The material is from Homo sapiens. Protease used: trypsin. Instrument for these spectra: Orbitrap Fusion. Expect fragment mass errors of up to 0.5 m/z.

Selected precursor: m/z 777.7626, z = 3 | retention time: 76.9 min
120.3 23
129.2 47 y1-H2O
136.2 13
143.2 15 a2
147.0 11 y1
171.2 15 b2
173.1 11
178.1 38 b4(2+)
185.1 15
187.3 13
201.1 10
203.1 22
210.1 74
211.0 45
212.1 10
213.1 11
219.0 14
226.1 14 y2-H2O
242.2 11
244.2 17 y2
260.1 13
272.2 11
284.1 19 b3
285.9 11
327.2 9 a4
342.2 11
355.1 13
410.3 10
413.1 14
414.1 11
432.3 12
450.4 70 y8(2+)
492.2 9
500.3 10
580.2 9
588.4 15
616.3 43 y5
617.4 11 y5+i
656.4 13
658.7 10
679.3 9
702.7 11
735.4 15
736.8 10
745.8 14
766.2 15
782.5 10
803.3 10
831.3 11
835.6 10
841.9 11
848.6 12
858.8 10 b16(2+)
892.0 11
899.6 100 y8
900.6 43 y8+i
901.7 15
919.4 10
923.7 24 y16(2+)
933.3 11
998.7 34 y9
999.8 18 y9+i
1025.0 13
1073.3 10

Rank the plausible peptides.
{"LGIAMSEEIEFIVPSVPKFPK": "99%"}

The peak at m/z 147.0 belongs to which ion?
The peak at m/z 147.0 is assigned to y1, which represents the last residue (K), charge 1+.